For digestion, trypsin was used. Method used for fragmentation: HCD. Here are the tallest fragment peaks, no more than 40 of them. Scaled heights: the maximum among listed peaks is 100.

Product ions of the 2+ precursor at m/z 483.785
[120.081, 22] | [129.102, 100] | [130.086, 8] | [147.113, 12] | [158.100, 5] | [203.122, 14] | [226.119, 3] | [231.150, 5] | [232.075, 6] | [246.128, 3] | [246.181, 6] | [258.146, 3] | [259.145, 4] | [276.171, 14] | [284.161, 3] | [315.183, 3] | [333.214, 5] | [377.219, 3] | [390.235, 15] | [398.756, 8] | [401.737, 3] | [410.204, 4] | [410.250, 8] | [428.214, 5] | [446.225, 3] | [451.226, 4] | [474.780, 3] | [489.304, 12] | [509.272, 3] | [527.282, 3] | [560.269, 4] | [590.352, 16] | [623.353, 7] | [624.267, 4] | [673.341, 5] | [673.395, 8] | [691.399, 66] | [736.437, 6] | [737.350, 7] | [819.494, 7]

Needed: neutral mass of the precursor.
First m/z − 1.00728, then × 2: 965.555 Da.

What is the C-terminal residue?
Lysine [K].

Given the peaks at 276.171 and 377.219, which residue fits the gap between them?
Here the gap is 101.048, a match for threonine (T) with its residue mass of 101.048.

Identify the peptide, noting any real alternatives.
FKTTVGSVK
Conf.: 99%
Competing matches: -

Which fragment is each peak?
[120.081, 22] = F immonium | [129.102, 100] = y1-18 | [130.086, 8] = y1-17 | [147.113, 12] = y1 | [158.100, 5] = unassigned | [203.122, 14] = unassigned | [226.119, 3] = unassigned | [231.150, 5] = unassigned | [232.075, 6] = unassigned | [246.128, 3] = unassigned | [246.181, 6] = y2 | [258.146, 3] = internal TVG | [259.145, 4] = b2-17 | [276.171, 14] = b2 | [284.161, 3] = unassigned | [315.183, 3] = unassigned | [333.214, 5] = y3 | [377.219, 3] = b3 | [390.235, 15] = y4 | [398.756, 8] = unassigned | [401.737, 3] = y8-17^2+ | [410.204, 4] = unassigned | [410.250, 8] = y8^2+ | [428.214, 5] = unassigned | [446.225, 3] = unassigned | [451.226, 4] = unassigned | [474.780, 3] = parent-18^2+ | [489.304, 12] = y5 | [509.272, 3] = unassigned | [527.282, 3] = unassigned | [560.269, 4] = unassigned | [590.352, 16] = y6 | [623.353, 7] = unassigned | [624.267, 4] = unassigned | [673.341, 5] = unassigned | [673.395, 8] = y7-18 | [691.399, 66] = y7 | [736.437, 6] = unassigned | [737.350, 7] = unassigned | [819.494, 7] = y8

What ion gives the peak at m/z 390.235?
m/z 390.235 corresponds to y4, i.e. the last 4 residues (GSVK), charge 1+.

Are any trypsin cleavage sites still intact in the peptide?
1 missed: after K2.

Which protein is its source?
AP-1 complex subunit mu-1 (AP1M1, Q9BXS5), residues 325 to 333.